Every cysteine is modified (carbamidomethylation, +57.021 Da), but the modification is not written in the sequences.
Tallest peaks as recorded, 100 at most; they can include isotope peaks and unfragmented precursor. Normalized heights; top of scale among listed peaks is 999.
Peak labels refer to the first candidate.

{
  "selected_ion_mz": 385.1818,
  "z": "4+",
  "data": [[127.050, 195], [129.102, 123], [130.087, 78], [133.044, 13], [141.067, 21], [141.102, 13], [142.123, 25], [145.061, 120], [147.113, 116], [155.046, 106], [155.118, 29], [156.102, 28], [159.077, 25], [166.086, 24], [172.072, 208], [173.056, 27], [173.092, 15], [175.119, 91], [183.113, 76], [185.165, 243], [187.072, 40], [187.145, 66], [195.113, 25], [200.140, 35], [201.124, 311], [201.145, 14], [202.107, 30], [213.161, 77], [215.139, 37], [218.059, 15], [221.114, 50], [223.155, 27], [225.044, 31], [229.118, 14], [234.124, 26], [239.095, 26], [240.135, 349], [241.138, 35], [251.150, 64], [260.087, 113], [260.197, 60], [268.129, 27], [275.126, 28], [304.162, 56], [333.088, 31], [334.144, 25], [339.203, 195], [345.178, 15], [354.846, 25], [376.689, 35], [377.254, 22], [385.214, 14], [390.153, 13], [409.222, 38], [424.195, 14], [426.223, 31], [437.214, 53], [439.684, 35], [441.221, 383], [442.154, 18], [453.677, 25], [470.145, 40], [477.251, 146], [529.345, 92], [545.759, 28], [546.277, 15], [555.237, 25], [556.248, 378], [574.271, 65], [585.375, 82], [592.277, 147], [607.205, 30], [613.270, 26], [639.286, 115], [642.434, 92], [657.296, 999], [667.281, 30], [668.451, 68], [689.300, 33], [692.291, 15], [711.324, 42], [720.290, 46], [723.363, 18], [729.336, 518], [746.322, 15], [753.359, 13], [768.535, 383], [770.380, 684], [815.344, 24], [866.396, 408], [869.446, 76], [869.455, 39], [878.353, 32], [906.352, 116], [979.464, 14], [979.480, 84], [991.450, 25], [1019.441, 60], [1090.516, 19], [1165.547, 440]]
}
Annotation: {"147.113": "y1 +K", "260.197": "y2 +I", "477.251": "y4 +GC", "592.277": "y5 +D", "729.336": "y6 +H", "866.396": "y7 +H", "979.480": "y8 +L", "1165.547": "y10 +GE", "145.061": "b2 +SG", "260.087": "b3 +D", "129.102": "y1-H2O", "130.087": "y1-NH3", "202.107": "y3-NH3²⁺", "574.271": "y5-H2O", "711.324": "y6-H2O", "1090.516": "y9-H2O", "545.759": "y9-H2O²⁺", "127.050": "b2-H2O", "333.088": "internal DGC", "390.153": "internal HHD", "437.214": "internal GELH", "470.145": "internal HDGC", "133.044": "immonium C(cam)"}
Best candidate: SGDIGELHHDGCIK, 99%
Mods: only the fixed ones | Calculated monoisotopic mass: 1536.6991 Da | Precursor error: -0.6 ppm | Backbone bonds with an ion: 10 of 13 | Measured neutral mass: 1536.698 Da | Order not shown by the fragments: S1-G2, G5-E6, G11-C12

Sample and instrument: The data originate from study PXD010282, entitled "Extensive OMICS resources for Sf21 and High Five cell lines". The study's record names Spodoptera frugiperda and Trichoplusia ni. Experimental condition: strain: High Five; material: cells; extract: tryptic peptides, high pH reversed-phase prefractionated; method: MaxQuant Andromeda peak list, HCD FTMS. The proteins were cleaved with trypsin. Note that fragments of known charge are reported as if singly charged.